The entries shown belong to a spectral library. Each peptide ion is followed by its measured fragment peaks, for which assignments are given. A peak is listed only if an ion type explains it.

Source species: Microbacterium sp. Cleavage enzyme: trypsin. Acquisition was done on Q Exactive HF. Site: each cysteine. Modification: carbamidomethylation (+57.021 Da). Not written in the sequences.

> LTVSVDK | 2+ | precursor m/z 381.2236
72.081 22 imm(V)
84.081 6 imm(K-NH3)
86.097 100 imm(L/I)
129.102 6 y1-H2O
147.113 14 y1
173.128 4 int. TV-CO
187.109 4 int. VS
187.144 42 a2
197.130 5 b2-H2O
201.124 6 int. TV
215.139 19 b2
244.128 7 y2-H2O
262.140 38 y2
302.136 4 int. SVD
361.209 14 y3
448.242 31 y4
547.305 28 y5
648.354 7 y6
Confidence: 99%

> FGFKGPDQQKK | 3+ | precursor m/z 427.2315
120.081 100 imm(F)
129.102 54 y1-H2O
130.086 13 y1-NH3
147.113 13 y1
177.102 9 a2
205.098 2 b2
390.214 3 int. GFKG
566.810 3 y10²⁺
743.408 2 y6
800.427 12 y7
Confidence: 99%

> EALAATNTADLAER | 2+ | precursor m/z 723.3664
173.092 16 a2
201.087 76 b2
296.160 42 b3-H2O
314.171 24 b3
488.282 20 y4
674.342 14 y6
775.400 16 y7
889.438 24 y8
973.449 13 y9-NH3
990.488 100 y9
1061.518 95 y10
1132.553 64 y11
Confidence: 99%